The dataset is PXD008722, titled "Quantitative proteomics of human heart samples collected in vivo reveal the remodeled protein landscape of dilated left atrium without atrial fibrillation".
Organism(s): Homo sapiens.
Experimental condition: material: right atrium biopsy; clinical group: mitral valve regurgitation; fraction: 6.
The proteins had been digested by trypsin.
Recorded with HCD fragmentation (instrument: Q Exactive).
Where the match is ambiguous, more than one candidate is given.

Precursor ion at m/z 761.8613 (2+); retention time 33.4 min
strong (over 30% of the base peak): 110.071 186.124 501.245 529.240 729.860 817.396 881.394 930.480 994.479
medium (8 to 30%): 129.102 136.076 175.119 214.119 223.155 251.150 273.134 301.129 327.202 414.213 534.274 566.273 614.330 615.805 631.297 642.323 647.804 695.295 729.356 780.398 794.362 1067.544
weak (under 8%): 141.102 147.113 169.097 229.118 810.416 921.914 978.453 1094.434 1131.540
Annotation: 175.119 [y1 +R], 695.295 [y5], 794.362 [y6 +V], 881.394 [y7 +S], 994.479 [y8 +I], 1131.540 [y9 +H], 566.273 [y9 2+], 647.804 [y10 2+ +Y], 229.118 [b2 +LD], 529.240 [b4 +YH], 642.323 [b5 +I], 729.356 [b6 +S], 631.297 [y5-CH4SO], 817.396 [y7-CH4SO], 930.480 [y8-CH4SO], 1067.544 [y9-CH4SO], 534.274 [y9-CH4SO 2+], 615.805 [y10-CH4SO 2+], 810.416 [b7-H2O], 501.245 [a4], 614.330 [a5], 729.860 [precursor-CH4SO 2+], 223.155 [HI-CO internal], 251.150 [HI internal], 273.134 [YH-CO internal], 301.129 [YH internal], 414.213 [YHI internal], 110.071 [Imm-H], 136.076 [Imm-Y]
Best match: LDYHISVQNM(+15.99)MR
Est. probability: 55%
Other candidates: LDYHISVQNMM(+15.99)R, probability 45%
The peaks do not settle the modification site.
Species: Homo sapiens; Neutral mass: 1521.708 Da